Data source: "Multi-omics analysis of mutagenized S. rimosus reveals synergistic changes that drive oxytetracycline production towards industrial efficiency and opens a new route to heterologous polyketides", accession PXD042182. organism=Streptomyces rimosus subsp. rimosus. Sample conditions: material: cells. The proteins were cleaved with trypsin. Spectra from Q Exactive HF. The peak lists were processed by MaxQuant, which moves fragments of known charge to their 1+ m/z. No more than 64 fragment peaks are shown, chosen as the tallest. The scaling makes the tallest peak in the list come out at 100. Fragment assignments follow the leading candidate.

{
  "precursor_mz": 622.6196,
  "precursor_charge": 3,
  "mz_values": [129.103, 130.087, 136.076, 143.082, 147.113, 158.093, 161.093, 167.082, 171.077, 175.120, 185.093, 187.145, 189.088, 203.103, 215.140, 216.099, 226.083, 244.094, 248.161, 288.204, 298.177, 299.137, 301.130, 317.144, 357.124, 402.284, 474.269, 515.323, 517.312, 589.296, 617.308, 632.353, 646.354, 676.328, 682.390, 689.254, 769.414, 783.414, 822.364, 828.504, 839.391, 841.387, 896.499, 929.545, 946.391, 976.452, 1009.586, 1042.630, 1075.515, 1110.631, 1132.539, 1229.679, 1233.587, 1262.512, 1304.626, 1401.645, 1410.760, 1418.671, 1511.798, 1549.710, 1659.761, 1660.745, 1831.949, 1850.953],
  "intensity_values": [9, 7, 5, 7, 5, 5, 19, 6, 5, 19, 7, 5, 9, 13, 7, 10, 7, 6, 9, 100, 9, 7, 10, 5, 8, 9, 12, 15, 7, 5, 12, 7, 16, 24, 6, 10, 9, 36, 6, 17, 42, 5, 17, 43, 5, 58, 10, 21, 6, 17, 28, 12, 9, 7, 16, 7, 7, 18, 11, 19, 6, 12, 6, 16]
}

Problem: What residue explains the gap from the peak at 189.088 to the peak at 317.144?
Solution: The step is 128.056; glutamine (Q) has residue mass 128.059 and matches it.

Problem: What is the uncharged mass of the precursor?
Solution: The value is 1864.837 Da, the product of (m/z − 1.00728) and 3.

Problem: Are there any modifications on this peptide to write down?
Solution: No modifications to list.

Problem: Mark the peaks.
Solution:
ion	m/z
y1 +R	175.12
y2 +L	288.20
y4 +AD	474.27
y5 +D	589.30
y6 +S	676.33
y7 +Y	839.39
y8 +H	976.45
y9 +V	1075.52
y10 +G	1132.54
y11 +T	1233.59
y12 +A	1304.63
y13 +N	1418.67
y14 +M	1549.71
b2 +TS	189.09
b3 +Q	317.14
y1-NH3	158.09
y7-NH3	822.36
y13-NH3	1401.65
y15-H2O	1659.76
y15-NH3	1660.75
b2-H2O	171.08
b3-H2O	299.14
a2	161.09
SQ internal	216.10
HY internal	301.13
immonium Y	136.08

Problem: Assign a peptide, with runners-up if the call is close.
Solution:
1. TSQMNATGVHYSDADLR: secure, 99%

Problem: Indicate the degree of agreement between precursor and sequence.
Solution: Compared with the calculated m/z (622.6197), the error amounts to -0.2 ppm.

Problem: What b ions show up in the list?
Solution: b2 and b3.

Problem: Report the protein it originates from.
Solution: Methoxymalonate biosynthesis protein (SRIMR7_12715, A0ABY3YZ74), residues 217 to 233.